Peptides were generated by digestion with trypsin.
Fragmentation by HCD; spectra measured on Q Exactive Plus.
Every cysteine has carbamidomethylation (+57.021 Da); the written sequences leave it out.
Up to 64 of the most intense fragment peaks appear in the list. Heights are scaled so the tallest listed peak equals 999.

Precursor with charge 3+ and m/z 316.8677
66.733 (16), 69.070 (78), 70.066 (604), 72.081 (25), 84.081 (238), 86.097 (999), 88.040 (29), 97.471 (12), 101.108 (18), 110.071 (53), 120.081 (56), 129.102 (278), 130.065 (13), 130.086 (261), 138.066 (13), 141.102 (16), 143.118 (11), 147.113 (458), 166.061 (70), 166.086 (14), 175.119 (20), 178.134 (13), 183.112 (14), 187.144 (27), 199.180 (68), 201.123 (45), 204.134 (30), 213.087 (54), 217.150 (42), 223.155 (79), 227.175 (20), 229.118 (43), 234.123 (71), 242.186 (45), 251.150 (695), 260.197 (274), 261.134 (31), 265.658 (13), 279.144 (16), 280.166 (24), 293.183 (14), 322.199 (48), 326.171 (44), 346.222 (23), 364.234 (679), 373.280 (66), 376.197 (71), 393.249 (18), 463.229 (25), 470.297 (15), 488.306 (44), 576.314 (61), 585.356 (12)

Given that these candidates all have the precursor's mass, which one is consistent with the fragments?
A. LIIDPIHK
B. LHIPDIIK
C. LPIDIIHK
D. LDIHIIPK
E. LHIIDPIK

LHIPDIIK, labeled B.

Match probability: 99%
Ions assigned: imm(P) at 70.07 | imm(K-17) at 84.08 | imm(L/I) at 86.10 | imm(D) at 88.04 | imm(K) at 101.11 | imm(H) at 110.07 | y1-18 at 129.10 | y1-17 at 130.09 | y1 at 147.11 | y3(2+) at 187.14 | int(II-28) at 199.18 | int(DI-28) at 201.12 | int(PD) at 213.09 | a2 at 223.16 | int(II) at 227.18 | int(DI) at 229.12 | y2-18 at 242.19 | b2 at 251.15 | y2 at 260.20 | y5(2+) at 293.18 | int(IPD) at 326.17 | b3-18 at 346.22 | b3 at 364.23 | y3 at 373.28 | int(HIPD) at 463.23 | y4-18 at 470.30 | y4 at 488.31 | b5 at 576.31 | y5 at 585.36